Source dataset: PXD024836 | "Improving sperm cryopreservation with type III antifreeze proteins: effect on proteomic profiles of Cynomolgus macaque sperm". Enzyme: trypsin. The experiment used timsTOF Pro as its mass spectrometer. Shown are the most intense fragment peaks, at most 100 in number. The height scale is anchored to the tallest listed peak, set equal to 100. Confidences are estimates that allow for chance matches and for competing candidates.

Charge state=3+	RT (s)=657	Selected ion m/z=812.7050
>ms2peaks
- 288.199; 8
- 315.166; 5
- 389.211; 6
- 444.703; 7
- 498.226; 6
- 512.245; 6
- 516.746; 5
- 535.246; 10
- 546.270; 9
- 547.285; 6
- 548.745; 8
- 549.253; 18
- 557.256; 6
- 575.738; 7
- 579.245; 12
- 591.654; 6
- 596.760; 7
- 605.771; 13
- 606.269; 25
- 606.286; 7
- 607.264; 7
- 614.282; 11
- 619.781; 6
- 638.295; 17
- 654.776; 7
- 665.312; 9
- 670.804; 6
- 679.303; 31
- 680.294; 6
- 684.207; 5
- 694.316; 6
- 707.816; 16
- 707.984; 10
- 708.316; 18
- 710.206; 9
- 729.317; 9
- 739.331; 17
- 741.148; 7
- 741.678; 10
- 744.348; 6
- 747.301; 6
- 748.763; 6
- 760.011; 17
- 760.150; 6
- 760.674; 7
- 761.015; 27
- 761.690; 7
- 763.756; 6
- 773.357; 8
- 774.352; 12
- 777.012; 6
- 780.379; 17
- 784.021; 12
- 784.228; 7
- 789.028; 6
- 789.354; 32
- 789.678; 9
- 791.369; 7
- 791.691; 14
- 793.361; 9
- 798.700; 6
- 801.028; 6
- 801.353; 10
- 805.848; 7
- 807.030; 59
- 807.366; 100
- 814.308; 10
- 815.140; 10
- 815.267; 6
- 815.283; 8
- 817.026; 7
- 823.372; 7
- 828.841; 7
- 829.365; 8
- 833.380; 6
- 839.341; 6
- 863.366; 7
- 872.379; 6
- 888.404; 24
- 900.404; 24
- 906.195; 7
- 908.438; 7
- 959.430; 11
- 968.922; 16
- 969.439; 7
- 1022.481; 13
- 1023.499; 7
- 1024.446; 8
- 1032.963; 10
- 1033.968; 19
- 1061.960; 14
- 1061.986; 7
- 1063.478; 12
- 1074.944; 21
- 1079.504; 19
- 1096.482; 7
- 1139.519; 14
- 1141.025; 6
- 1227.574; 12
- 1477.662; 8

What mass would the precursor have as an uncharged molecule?
Mass (neutral) 2435.093 Da, computed as (m/z − 1.00728) × 3.

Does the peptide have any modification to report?
None.

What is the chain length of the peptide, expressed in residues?
Residues: 22.

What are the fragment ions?
288.199 y2; 315.166 b4; 444.703 b9++; 548.745 b11++; 596.760 b12-H2O++; 605.771 b12++; 670.804 y11++; 679.303 b13++; 707.816 b14++; 708.316 b14++ isotope; 739.331 y12++; 760.011 y20+++; 774.352 b8; 780.379 y6; 789.028 y21+++; 807.030 parent-NH3+++; 807.366 parent-NH3+++ isotope; 823.372 y14-NH3++; 863.366 b17-H2O++; 872.379 b17++; 888.404 b9; 900.404 y15++; 908.438 y7; 959.430 b10; 968.922 y16++; 1022.481 y8; 1024.446 y17-NH3++; 1032.963 y17++; 1074.944 b20++; 1079.504 y9; 1096.482 b11; 1139.519 y20++; 1477.662 y12

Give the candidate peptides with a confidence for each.
ASGVGQHHNAHNFGNQSFEELR [99%]